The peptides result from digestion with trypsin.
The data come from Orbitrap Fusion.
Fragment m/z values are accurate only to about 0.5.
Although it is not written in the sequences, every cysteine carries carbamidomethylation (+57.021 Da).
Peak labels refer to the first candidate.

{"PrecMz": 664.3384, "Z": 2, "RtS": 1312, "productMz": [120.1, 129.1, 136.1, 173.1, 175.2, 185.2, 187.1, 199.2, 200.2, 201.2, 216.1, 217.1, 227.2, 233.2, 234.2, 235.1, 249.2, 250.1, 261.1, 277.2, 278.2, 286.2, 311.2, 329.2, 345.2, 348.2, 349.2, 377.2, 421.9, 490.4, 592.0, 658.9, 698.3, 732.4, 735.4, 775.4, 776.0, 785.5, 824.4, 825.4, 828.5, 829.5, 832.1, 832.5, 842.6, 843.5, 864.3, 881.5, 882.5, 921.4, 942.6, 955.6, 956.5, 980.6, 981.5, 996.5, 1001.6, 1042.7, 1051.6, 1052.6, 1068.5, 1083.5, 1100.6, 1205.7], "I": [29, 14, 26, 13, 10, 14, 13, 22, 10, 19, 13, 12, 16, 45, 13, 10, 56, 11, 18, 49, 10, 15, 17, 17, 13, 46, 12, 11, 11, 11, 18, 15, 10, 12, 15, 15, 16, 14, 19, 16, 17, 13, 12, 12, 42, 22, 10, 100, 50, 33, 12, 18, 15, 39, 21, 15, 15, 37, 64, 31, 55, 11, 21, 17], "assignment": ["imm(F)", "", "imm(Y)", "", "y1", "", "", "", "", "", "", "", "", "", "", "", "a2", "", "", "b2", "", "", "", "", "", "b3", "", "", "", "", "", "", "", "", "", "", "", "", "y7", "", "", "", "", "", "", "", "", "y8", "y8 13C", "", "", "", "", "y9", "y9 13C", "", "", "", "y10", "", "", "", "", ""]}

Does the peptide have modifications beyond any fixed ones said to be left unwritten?
No, there is none to report.

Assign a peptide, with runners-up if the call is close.
LYAVGGFNTETR
Est. probability: 0.99
Runners-up: none close

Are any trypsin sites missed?
No.

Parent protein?
Kelch repeat protein (Nmar_1666, A9A1P7), residues 145 to 156.